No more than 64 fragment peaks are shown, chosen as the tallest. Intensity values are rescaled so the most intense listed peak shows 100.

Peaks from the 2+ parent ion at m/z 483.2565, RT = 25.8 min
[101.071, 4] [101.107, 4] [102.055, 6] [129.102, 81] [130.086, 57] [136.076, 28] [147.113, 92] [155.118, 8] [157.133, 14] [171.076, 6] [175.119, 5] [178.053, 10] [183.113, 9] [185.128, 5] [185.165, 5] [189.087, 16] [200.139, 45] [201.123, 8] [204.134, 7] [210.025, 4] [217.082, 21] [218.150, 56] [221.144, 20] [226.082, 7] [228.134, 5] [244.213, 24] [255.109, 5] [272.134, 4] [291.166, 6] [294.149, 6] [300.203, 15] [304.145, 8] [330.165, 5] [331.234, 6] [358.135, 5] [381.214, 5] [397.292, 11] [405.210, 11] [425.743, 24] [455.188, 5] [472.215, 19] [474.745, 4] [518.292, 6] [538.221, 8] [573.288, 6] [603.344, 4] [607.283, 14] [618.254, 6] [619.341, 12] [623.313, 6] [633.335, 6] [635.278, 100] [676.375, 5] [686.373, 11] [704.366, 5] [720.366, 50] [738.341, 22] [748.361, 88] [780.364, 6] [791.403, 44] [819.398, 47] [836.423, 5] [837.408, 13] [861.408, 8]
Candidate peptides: {"DREAYLAK": 0.99}
Mass error: +0.7 ppm
Intensity explained: 70%
Backbone bonds with an ion: 6 of 7
Protein's organism: Entamoeba histolytica
Neutral mass: 964.498 Da
Annotation: 147.11: y1, 218.15: y2, 331.23: y3, 425.74: y7 2+, 272.13: b2, 472.22: b4, 635.28: b5, 748.36: b6, 819.40: b7, 129.10: y1-H2O, 130.09: y1-NH3, 200.14: y2-H2O, 201.12: y2-NH3, 255.11: b2-NH3, 455.19: b4-NH3, 618.25: b5-NH3, 607.28: a5, 720.37: a6, 791.40: a7, 474.75: prec-NH3 2+, 157.13: int. LA-CO, 185.13: int. LA, 101.11: Imm-K, 102.06: Imm-E, 136.08: Imm-Y

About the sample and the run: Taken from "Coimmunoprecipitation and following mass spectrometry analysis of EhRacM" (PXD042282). Organism(s): Entamoeba histolytica HM-1:IMSS. Sample details: strain: HM-1:IMSS; material: trophozoites; genotype: empty vector (pEhEx-HA mock); treatment: DSP crosslinking; medium: BIS medium; extract: anti-HA co-immunoprecipitation eluate. Protein digestion was performed with trypsin. Note that the instrument was Orbitrap Fusion Lumos.